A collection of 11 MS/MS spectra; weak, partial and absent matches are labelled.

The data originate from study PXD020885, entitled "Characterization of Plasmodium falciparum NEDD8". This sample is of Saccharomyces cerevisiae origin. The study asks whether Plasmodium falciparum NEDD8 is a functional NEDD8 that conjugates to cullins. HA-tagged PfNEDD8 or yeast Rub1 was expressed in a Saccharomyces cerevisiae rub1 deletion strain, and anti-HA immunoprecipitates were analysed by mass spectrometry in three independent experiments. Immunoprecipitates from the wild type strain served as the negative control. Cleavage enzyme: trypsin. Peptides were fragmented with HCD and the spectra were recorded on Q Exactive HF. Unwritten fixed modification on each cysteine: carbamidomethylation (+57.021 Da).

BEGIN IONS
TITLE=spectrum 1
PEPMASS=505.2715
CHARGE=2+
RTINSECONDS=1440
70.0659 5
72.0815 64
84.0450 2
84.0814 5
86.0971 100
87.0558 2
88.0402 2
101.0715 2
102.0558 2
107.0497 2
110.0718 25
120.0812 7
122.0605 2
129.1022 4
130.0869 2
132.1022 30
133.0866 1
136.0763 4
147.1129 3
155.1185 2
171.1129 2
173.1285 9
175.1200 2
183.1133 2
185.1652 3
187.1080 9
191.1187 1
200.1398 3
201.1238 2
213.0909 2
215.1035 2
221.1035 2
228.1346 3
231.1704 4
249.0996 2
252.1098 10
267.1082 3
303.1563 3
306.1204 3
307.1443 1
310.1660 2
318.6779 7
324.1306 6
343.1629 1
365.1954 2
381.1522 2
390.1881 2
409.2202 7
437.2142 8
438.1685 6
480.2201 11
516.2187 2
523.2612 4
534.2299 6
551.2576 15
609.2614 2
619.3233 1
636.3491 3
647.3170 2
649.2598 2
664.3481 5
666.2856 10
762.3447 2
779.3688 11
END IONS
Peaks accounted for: none made
Top candidate: not identified

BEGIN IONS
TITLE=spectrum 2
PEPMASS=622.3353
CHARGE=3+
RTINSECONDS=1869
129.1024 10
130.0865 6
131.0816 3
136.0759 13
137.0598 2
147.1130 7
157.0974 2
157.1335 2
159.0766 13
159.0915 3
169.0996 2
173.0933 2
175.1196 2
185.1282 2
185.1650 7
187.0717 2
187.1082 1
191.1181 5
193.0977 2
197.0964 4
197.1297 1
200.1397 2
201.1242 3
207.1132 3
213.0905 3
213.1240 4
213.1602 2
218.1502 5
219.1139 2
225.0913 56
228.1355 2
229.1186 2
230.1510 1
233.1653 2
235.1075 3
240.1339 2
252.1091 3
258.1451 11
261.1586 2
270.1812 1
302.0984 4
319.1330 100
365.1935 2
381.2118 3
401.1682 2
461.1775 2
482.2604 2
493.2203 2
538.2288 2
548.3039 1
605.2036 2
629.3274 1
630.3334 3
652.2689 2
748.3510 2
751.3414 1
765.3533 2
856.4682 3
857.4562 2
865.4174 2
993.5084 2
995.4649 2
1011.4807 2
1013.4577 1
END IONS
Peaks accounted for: none made
Top candidate: not identified

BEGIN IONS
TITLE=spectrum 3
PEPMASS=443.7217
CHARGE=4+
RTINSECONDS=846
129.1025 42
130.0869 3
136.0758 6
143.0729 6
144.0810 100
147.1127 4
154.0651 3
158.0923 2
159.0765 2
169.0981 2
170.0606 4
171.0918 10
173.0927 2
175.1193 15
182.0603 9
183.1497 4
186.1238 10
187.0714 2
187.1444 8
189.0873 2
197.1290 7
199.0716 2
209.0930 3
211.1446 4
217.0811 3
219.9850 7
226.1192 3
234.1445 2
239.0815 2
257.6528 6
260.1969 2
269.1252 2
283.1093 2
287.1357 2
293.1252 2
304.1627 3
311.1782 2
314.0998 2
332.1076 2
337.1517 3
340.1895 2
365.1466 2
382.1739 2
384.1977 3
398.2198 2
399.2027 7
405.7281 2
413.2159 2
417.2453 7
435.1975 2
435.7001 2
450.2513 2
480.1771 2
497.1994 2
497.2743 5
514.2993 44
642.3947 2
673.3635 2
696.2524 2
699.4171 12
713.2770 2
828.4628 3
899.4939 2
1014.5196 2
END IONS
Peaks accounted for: none made
Top candidate: no reliable match

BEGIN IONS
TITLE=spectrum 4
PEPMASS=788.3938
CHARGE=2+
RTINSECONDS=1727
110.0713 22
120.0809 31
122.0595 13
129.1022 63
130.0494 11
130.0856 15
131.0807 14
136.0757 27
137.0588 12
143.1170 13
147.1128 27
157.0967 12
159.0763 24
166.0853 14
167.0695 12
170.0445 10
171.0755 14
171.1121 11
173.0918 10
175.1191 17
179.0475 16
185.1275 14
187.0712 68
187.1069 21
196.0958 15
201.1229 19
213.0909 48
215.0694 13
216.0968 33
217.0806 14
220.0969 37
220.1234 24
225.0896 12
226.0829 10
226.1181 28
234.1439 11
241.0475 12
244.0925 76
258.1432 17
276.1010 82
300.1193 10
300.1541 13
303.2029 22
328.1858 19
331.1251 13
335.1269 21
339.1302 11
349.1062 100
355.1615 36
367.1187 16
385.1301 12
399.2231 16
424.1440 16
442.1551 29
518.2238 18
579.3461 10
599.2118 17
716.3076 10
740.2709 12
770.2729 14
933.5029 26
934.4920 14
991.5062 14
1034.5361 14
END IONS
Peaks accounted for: none made
Top candidate: unassigned

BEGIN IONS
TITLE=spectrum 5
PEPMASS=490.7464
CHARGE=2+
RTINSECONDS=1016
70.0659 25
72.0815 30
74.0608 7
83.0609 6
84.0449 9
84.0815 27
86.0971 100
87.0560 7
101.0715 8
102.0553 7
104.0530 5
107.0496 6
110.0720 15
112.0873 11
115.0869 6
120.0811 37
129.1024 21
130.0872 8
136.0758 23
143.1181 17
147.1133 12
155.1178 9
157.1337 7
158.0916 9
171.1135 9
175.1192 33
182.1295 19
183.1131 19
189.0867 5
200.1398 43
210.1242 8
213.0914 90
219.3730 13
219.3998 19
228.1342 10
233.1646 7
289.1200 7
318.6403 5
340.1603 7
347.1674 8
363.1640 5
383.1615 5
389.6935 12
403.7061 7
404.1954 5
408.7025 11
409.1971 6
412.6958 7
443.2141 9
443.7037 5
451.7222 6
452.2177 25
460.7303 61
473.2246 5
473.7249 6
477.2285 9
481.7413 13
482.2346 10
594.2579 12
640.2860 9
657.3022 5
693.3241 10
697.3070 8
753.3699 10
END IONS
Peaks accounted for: 175.1192 y1; 477.2285 y4; 640.2860 y5; 753.3699 y6; 228.1342 b2; 158.0916 y1-NH3; 210.1242 b2-H2O; 101.0715 a1; 200.1398 a2; 482.2346 prec-NH3^2; 72.0815 V immonium; 84.0449 Q-NH3 immonium; 86.0971 L/I immonium; 87.0560 N immonium; 104.0530 M immonium; 112.0873 R-NH3 immonium; 136.0758 Y immonium
Top candidate: QVLYNGMR
Confidence in the match: 0.40

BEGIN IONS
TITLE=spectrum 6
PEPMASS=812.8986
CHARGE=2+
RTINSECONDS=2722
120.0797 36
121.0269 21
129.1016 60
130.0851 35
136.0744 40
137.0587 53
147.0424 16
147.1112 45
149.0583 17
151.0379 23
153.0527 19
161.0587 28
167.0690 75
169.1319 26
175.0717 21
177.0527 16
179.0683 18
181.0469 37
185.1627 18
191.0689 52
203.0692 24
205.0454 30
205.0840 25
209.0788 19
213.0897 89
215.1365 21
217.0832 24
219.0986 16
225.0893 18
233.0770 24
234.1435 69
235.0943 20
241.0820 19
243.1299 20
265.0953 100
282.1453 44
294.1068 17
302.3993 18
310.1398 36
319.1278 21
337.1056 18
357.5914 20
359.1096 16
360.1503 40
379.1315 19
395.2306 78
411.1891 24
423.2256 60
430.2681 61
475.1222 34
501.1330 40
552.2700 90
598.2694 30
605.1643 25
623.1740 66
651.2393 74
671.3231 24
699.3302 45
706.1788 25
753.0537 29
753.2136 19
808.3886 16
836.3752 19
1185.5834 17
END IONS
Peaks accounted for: none made
Top candidate: no confident match

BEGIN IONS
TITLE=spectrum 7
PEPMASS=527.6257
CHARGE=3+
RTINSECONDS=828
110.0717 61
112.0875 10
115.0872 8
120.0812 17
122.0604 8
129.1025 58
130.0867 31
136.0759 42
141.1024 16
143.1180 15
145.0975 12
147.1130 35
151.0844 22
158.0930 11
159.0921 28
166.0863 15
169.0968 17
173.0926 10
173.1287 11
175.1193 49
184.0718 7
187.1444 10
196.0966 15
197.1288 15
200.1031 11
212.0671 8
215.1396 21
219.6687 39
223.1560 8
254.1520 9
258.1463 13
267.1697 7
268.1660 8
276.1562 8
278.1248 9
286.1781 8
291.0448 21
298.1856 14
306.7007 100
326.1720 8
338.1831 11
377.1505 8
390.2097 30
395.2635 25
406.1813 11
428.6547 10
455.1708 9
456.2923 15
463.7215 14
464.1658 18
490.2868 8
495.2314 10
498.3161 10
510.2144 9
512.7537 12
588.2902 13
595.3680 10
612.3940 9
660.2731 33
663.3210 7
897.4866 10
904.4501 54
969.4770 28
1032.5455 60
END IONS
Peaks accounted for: none made
Top candidate: not identified

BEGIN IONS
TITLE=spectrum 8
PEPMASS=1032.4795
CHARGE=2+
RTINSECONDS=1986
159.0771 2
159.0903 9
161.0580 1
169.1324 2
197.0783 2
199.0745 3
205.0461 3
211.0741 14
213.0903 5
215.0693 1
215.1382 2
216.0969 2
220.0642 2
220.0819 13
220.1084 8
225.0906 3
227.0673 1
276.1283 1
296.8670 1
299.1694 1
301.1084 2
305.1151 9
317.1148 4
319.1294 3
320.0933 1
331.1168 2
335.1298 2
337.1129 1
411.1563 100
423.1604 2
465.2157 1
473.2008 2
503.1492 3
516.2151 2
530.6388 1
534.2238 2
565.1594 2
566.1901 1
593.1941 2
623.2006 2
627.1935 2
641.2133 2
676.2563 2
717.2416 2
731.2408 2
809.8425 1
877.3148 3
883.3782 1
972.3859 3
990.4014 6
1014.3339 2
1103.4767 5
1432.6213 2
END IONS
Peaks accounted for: none made
Top candidate: no peptide assigned

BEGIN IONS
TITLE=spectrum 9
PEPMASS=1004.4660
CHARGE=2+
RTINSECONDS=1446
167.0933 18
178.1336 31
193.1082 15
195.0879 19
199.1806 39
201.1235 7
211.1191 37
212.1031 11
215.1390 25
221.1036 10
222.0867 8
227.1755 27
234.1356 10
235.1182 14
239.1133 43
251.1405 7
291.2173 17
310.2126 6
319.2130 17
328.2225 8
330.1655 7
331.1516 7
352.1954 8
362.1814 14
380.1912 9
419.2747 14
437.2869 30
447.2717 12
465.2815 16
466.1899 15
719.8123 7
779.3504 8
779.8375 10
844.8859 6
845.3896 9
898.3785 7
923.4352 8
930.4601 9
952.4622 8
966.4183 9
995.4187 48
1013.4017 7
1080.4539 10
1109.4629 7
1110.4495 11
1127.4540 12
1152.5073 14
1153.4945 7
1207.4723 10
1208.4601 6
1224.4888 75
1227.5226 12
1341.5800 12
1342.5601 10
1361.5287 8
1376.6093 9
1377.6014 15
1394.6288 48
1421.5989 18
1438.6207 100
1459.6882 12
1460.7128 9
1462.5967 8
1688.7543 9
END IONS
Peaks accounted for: none made
Top candidate: unknown

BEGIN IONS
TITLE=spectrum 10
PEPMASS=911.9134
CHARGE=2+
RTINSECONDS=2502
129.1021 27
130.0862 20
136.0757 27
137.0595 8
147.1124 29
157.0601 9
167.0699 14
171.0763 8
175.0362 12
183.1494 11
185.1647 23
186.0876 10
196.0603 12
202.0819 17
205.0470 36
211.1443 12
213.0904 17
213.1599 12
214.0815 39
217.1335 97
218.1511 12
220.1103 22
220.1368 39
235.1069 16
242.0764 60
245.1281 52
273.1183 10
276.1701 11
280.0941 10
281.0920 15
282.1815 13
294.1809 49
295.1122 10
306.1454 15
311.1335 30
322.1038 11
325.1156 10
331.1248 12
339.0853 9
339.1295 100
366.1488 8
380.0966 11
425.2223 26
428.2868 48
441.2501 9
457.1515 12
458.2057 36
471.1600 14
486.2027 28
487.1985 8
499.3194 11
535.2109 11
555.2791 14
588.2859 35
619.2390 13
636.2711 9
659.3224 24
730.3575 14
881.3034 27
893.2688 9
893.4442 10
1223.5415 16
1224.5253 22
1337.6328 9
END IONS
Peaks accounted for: none made
Top candidate: no confident match

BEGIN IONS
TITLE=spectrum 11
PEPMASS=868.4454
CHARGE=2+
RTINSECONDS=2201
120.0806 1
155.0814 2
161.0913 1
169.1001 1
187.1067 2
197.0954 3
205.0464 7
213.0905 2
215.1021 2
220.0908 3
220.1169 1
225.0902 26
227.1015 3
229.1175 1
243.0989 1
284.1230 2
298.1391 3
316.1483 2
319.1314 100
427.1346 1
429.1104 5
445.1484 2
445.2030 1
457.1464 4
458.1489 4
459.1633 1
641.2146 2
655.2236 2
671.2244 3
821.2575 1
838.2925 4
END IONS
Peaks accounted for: none made
Top candidate: unidentified